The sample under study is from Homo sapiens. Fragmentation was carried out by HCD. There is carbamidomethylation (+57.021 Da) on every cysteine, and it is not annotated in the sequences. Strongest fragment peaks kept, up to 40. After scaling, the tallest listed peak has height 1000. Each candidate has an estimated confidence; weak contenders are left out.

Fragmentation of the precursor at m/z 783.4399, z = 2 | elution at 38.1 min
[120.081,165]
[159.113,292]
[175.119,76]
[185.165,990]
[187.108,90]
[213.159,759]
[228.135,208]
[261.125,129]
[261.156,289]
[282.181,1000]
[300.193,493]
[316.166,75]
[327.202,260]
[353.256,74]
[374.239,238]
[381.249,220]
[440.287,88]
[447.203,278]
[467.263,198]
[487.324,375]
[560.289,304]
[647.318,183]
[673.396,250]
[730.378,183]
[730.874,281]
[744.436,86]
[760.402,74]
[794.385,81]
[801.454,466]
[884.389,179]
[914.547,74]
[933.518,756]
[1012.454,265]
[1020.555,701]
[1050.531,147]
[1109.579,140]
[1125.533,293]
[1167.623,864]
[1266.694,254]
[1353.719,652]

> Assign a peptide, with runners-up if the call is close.
* VLSVFSPYWLINK, probability 0.99

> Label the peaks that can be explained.
120.081 -> immonium F, 159.113 -> int. SV-CO, 185.165 -> a2, 187.108 -> int. SV, 213.159 -> b2, 228.135 -> int. IN, 261.125 -> int. PY, 261.156 -> y2, 282.181 -> b3-H2O, 300.193 -> b3, 374.239 -> y3, 381.249 -> b4-H2O, 447.203 -> int. PYW, 467.263 -> y7 2+, 487.324 -> y4, 560.289 -> int. PYWL, 673.396 -> y5, 933.518 -> y7, 1020.555 -> y8, 1167.623 -> y9, 1266.694 -> y10, 1353.719 -> y11

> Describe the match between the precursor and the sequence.
Calculation gives m/z 783.4400, hence an error of -0.1 ppm.

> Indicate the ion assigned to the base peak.
m/z 282.181 = b3-H2O; the first 3 residues (VLS), charge 1+ after loss of water.

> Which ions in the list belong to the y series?
y2, y3, y4, y5, y7, y8, y9, y10 and y11.